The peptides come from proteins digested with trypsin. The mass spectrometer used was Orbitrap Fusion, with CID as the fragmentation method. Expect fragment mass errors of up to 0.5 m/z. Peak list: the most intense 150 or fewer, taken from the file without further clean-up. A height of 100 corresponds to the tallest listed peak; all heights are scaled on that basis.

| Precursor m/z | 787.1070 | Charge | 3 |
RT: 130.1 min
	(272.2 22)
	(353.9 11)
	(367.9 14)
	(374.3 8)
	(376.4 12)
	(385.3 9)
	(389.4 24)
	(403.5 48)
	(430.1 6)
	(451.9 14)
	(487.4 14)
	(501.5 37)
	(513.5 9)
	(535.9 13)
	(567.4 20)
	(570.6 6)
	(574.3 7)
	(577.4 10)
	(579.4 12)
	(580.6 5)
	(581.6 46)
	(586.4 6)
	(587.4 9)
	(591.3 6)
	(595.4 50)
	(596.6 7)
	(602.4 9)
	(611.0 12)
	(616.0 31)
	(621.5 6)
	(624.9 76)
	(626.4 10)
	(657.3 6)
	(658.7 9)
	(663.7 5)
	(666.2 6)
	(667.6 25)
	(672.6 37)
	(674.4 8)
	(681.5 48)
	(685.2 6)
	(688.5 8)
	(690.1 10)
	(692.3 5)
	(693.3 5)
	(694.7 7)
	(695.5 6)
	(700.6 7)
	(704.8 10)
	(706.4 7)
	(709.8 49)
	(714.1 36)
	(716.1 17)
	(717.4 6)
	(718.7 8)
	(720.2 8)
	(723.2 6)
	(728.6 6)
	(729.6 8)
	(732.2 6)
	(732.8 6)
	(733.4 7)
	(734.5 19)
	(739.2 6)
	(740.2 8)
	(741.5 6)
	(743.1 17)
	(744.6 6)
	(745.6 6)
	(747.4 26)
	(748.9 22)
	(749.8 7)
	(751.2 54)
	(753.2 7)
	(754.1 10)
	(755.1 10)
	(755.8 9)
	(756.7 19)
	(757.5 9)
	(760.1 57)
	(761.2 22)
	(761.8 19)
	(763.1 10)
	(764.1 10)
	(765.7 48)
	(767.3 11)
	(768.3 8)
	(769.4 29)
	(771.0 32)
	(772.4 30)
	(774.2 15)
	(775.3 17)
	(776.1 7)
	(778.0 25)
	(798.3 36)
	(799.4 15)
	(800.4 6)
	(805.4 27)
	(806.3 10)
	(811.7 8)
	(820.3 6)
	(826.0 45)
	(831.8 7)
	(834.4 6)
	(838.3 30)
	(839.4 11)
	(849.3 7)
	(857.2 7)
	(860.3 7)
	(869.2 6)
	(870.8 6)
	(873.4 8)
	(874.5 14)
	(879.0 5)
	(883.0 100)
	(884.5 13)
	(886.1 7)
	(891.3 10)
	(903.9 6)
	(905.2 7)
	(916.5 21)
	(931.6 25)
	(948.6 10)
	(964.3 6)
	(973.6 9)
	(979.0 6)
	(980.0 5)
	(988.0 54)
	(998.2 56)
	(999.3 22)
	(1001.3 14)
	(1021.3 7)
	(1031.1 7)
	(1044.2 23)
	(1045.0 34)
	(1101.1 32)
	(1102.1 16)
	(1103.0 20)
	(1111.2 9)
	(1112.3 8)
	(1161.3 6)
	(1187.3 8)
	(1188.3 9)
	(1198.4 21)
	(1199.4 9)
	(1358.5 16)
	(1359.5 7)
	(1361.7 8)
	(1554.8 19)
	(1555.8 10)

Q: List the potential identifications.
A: (tmt)-K(tmt)FAPVC(cam)SIC(cam)ENPIIPR
How sure: 0.99

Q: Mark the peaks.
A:
- y2, 272.2
- y3, 385.3
- y5, 595.4
- y7, 838.3
- y8, 998.2
- y10, 1198.4
- y11, 1358.5
- y13, 1554.8
- y13^2, 778.0
- b1, 587.4
- b2, 734.5
- b2^2, 367.9
- b3, 805.4
- b3^2, 403.5
- b4^2, 451.9
- b5^2, 501.5
- b6^2, 581.6
- b7^2, 624.9
- b8, 1361.7
- b8^2, 681.5
- b9^2, 761.8
- b10^2, 826.0
- b11^2, 883.0
- b12^2, 931.6
- b13^2, 988.0
- b14^2, 1045.0
- y6-NH3, 692.3
- y7-H2O, 820.3
- b2-NH3, 717.4
- b4-H2O, 884.5
- b8-H2O^2, 672.6
- a2, 706.4
- y5 iso1, 596.6
- b3 iso1, 806.3
- y7 iso1, 839.4
- y8 iso1, 999.3
- y10 iso1, 1199.4
- y11 iso1, 1359.5
- y13 iso1, 1555.8